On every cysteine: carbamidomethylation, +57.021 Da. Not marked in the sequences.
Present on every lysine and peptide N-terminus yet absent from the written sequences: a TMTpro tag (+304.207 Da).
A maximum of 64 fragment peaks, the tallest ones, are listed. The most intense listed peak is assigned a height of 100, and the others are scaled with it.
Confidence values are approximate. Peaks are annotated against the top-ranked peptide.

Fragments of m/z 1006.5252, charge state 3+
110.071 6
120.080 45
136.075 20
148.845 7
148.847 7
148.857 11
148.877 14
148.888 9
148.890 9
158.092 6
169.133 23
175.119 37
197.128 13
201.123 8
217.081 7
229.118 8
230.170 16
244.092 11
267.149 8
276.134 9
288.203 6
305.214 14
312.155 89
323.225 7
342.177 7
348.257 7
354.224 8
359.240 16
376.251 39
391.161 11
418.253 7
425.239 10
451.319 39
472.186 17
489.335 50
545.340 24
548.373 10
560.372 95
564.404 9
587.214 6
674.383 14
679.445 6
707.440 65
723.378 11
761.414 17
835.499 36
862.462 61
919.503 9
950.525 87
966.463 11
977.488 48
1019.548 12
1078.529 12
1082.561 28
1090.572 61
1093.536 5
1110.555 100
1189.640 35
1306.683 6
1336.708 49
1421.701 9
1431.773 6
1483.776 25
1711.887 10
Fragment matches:
* 120.080 = Imm-F
* 158.092 = y1-NH3
* 169.133 = internal PV-CO
* 175.119 = y1
* 197.128 = internal PV
* 201.123 = internal DL-CO
* 217.081 = internal DT
* 229.118 = internal DL
* 244.092 = internal QD
* 276.134 = internal FQ
* 288.203 = y2
* 305.214 = intact tag
* 312.155 = internal PVD
* 348.257 = a1
* 359.240 = y3
* 376.251 = b1
* 391.161 = internal FQD
* 425.239 = internal PVDL
* 472.186 = internal DCPV
* 489.335 = b2
* 545.340 = y5
* 560.372 = b3
* 674.383 = y6
* 679.445 = a4
* 707.440 = b4
* 761.414 = y7
* 835.499 = b5
* 862.462 = y8
* 950.525 = b6
* 977.488 = y9
* 1082.561 = a7
* 1090.572 = y10
* 1093.536 = b7-NH3
* 1110.555 = b7
* 1189.640 = y11
* 1306.683 = b9
* 1336.708 = y12
* 1421.701 = b10
* 1483.776 = y13
* 1711.887 = y15
Proposed peptide: AIAFQDCPVDLFFVLDTSESVALR [0.99]
Mods: only the fixed ones; Formula: C131[13C]7H214N30[15N]2O41S; Explained intensity: 82%; Cleavages seen: 21 of 23; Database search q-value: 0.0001; Neutral mass: 3016.554 Da

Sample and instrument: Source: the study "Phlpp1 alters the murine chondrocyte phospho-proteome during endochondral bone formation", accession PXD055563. Sample source (organism): Mus musculus. The sample: material: chondrocytes; extract: total protein (unenriched); fraction: 08. The enzyme used for digestion was trypsin. Recorded on Orbitrap Fusion Lumos.